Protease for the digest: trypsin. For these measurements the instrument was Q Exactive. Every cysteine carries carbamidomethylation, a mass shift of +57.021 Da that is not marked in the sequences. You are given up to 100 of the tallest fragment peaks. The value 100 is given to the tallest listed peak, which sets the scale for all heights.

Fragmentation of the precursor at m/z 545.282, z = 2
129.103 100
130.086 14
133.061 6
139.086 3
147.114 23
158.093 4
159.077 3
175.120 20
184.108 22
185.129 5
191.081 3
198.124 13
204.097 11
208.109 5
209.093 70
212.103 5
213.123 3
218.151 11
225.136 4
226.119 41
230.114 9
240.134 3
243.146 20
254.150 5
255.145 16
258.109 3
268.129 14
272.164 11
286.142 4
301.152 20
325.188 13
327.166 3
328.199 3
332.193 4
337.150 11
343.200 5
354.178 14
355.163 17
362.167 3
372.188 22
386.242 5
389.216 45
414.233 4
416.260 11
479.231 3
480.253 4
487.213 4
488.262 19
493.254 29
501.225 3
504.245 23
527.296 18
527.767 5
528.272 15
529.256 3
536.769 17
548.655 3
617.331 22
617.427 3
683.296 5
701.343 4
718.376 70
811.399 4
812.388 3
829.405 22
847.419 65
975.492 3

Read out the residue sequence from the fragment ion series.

In neutral form, the 2+ precursor at m/z 545.282 has a mass of 1088.549 Da.

y ladder from the C-terminus, baseline water + proton = 19.018:
y1 147.114: +128.096 = K
y2 218.151: +71.037 = A
y3 332.193: +114.042 = N
y4 389.216: +57.023 = G
y5 504.245: +115.029 = D
y6 617.331: +113.086 = L/I
y7 718.376: +101.045 = T
y8 847.419: +129.043 = E
Beyond the last y ion, up to the whole peptide (MH+): 242.14 = tentatively E + L/I, or K + N, order unknown

b series, read from the N-terminus, beginning at a proton (1.007):
b2 243.146: +242.139 = tentatively E + L/I, or K + N, order unknown
b3 372.188: +129.042 = E
b ion 701.343: +329.155 = a gap that this step does not resolve

Sequence with mass gaps: {242.139}ETLDGNAK. I and L are not distinguished.

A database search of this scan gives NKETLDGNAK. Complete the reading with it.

- NK: calculated 242.138, observed 242.139
Whole peptide: calculated 1088.546 Da, measured 1088.549.

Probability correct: 0.99
Fragment annotation: 129.103 [y(1)-H2O], 130.086 [y(1)-NH3], 147.114 [y(1)], 218.151 [y(2)], 225.136 [b(2)-H2O], 226.119 [b(2)-NH3], 243.146 [b(2)], 286.142 [internal-LDG], 332.193 [y(3)], 354.178 [b(3)-H2O], 355.163 [b(3)-NH3], 372.188 [b(3)], 389.216 [y(4)], 487.213 [y(5)-NH3], 488.262 [y(9)++], 504.245 [y(5)], 536.769 [precursor-NH3++], 617.331 [y(6)], 701.343 [b(6)], 718.376 [y(7)], 829.405 [y(8)-H2O], 847.419 [y(8)]